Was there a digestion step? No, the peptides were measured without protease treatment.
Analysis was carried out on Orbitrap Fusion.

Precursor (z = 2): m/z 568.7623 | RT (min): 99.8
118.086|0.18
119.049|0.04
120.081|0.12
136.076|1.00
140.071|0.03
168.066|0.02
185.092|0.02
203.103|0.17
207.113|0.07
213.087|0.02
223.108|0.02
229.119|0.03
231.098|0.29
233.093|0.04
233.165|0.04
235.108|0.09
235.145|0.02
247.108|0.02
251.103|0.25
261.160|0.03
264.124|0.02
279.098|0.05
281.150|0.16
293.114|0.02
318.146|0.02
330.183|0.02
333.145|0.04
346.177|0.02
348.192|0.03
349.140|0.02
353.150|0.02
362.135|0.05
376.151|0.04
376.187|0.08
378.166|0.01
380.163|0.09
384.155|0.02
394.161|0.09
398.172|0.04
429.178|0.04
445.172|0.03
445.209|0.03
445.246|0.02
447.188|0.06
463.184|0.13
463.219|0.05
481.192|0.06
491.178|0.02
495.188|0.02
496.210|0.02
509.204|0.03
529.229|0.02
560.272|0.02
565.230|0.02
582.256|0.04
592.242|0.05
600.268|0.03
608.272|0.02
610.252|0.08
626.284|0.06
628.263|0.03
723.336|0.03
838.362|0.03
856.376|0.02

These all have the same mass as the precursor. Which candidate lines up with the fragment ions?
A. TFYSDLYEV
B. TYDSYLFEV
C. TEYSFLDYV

Select C (TEYSFLDYV). The number of matched b and y ions is 1 for A, 1 for B and 7 for C.

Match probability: 99%
Peak labels: 118.09 -> y1 | 120.08 -> immonium F | 136.08 -> immonium Y | 203.10 -> a2 | 207.11 -> int. SF-28 | 213.09 -> b2-18 | 223.11 -> int. YS-28 | 229.12 -> int. LD | 231.10 -> b2 | 233.09 -> int. YS-18 | 233.17 -> int. FL-28 | 235.11 -> int. SF | 251.10 -> int. YS | 261.16 -> int. FL | 279.10 -> int. DY | 281.15 -> y2 | 293.11 -> int. EY | 330.18 -> int. SFL-18 | 348.19 -> int. SFL | 376.15 -> b3-18 | 376.19 -> int. FLD | 378.17 -> y3-18 | 380.16 -> int. YSF-18 | 394.16 -> b3 | 398.17 -> int. YSF | 463.18 -> b4-18 | 463.22 -> int. SFLD | 481.19 -> b4 | 600.27 -> a5 | 610.25 -> b5-18 | 628.26 -> b5 | 723.34 -> b6-18 | 838.36 -> b7-18 | 856.38 -> b7